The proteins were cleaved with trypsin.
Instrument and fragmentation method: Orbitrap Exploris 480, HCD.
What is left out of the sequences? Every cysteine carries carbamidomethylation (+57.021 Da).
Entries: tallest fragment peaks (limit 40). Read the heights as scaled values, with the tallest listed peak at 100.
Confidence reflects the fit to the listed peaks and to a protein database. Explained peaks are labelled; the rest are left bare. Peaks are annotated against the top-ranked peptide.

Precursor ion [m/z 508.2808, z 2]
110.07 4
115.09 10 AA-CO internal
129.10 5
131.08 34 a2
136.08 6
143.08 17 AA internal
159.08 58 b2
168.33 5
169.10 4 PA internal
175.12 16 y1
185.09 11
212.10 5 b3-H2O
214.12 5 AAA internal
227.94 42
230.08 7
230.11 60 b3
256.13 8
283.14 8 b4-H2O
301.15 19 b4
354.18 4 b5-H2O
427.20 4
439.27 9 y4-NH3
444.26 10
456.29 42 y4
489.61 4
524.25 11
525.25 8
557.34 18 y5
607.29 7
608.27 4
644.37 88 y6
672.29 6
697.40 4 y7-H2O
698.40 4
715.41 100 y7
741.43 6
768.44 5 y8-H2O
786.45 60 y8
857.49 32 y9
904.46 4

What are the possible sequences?
SAAAASTPAIR
How sure: high, 99%

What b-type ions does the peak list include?
b2, b3 and b4.

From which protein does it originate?
Heterogeneous nuclear ribonucleoprotein D-like (Hnrnpdl, A0AAX6T3S6, Heterocephalus glaber), residues 98 to 108 (shared; other genes: 1).